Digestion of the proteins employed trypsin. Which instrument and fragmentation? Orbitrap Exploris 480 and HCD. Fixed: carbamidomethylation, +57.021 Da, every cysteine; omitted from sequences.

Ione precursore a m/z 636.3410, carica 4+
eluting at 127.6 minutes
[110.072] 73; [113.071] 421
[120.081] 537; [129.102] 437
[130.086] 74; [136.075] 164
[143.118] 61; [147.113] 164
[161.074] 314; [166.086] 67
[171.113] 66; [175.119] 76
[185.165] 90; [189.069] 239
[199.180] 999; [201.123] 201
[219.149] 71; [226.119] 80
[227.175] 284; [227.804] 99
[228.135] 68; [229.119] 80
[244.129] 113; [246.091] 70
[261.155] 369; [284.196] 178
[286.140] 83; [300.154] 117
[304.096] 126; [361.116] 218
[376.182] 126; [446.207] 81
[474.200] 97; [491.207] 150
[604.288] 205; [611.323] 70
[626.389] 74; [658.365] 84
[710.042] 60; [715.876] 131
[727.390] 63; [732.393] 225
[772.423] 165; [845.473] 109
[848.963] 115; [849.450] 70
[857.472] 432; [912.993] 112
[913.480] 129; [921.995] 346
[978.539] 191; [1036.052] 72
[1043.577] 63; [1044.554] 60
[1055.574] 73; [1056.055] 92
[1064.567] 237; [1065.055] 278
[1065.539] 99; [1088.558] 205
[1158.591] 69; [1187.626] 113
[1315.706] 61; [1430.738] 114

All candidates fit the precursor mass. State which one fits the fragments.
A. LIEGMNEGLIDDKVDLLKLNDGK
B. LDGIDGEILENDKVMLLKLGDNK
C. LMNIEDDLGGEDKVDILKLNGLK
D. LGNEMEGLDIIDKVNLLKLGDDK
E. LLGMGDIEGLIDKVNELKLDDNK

Option: E; peptide: LLGMGDIEGLIDKVNELKLDDNK. The counts of b and y ions that match are 5 for A, 6 for B, 2 for C, 2 for D and 24 for E.

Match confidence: 99%
Fragment matches:
  129.102 y1-H2O
  130.086 y1-NH3
  143.118 int LG-CO
  147.113 y1
  161.074 int GM-CO
  171.113 int LG
  189.069 int GM
  199.180 a2
  201.123 int DI-CO
  227.175 b2
  229.119 int DI
  244.129 y2-NH3
  246.091 int GMG
  261.155 y2
  284.196 b3
  286.140 int GDI
  300.154 int IEG
  304.096 int MGD
  361.116 int GMGD
  376.182 y3
  491.207 y4
  604.288 y5
  658.365 y11²⁺
  710.042 y19³⁺
  715.876 y12²⁺
  732.393 y6
  772.423 y13²⁺
  845.473 y7
  848.963 y15-NH3²⁺
  849.450 b16²⁺
  857.472 y15²⁺
  912.993 y16-H2O²⁺
  913.480 y16-NH3²⁺
  921.995 y16²⁺
  978.539 y17²⁺
  1036.052 y18²⁺
  1056.055 y19-NH3²⁺
  1064.567 y19²⁺
  1088.558 y9
  1158.591 y21²⁺
  1187.626 y10
  1315.706 y11
  1430.738 y12